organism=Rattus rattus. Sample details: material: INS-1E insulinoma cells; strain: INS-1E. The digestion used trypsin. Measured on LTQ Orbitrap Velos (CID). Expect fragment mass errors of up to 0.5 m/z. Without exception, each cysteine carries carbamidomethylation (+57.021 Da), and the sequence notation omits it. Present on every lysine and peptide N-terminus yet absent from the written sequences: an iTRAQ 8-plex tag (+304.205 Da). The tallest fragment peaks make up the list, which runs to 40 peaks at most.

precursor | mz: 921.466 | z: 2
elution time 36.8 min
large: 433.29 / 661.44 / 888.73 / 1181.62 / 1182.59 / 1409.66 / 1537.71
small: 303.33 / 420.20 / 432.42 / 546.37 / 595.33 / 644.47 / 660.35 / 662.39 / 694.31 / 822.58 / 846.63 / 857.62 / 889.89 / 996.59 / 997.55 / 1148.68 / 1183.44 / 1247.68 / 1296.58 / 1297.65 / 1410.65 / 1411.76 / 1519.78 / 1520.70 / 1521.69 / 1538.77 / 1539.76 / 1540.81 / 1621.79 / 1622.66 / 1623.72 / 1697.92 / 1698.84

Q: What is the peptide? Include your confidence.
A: QLDGQSSQVYEAGR (confident)

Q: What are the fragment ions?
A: 303.33 y_3, 432.42 y_4, 433.29 b_1, 546.37 b_2, 595.33 y_5, 644.47 b_3-17, 661.44 b_3, 662.39 b_3+i, 694.31 y_6, 822.58 y_7, 846.63 b_5, 996.59 y_9, 997.55 y_9+i, 1148.68 b_8, 1181.62 y_11, 1182.59 y_11+i, 1247.68 b_9, 1296.58 y_12, 1297.65 y_12+i, 1409.66 y_13, 1410.65 y_13+i

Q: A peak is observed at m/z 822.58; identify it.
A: For m/z 822.58, the assignment is y_7: the last 7 residues (QVYEAGR), charge 1+.